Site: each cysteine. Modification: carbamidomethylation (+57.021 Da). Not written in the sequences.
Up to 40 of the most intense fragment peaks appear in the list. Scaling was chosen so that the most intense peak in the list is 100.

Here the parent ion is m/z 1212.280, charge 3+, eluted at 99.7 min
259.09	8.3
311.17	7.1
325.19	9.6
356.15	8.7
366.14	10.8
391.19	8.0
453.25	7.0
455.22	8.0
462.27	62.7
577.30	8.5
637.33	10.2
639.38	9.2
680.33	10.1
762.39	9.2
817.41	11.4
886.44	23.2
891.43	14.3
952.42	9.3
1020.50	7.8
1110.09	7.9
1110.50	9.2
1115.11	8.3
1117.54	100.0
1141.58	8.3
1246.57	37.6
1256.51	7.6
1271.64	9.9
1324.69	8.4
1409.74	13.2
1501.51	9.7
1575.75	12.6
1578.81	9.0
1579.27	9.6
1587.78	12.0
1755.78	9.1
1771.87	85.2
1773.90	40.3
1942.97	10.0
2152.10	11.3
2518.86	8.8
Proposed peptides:
#1 VYKAPEEPNIQ(deam)VNPLGIPVNSKEPEEVATCVGR [45%]
#2 VYKAPEEPNIQVN(deam)PLGIPVNSKEPEEVATCVGR [35%]
#3 VYKAPEEPN(deam)IQVNPLGIPVNSKEPEEVATCVGR [10%]
#4 something else [10%]
Peak identities (top candidate):
259.09  int. EE
311.17  int. VNP
325.19  int. PNI
356.15  int. PEE
462.27  b4+
680.33  int. PEEPNI
762.39  y7+
817.41  b7+
886.44  y16++
891.43  y8+
1020.50  y9+
1117.54  y10+
1141.58  b10+
1246.57  y11+
1409.74  y26++
1575.75  y14+
1578.81  y29-NH3++
1771.87  y16+
2152.10  y20+

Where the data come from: The sample analysed here came from Homo sapiens. Sample conditions: material: lymph node metastasis tissue; clinical group: metastatic melanoma; extract: tryptic peptides, SCX fractionated; method: nano-LC C18, Q Exactive top10 DDA; fraction: SCX fraction 100 mM KCl. Cleaved with trypsin. MS/MS fragmentation: HCD.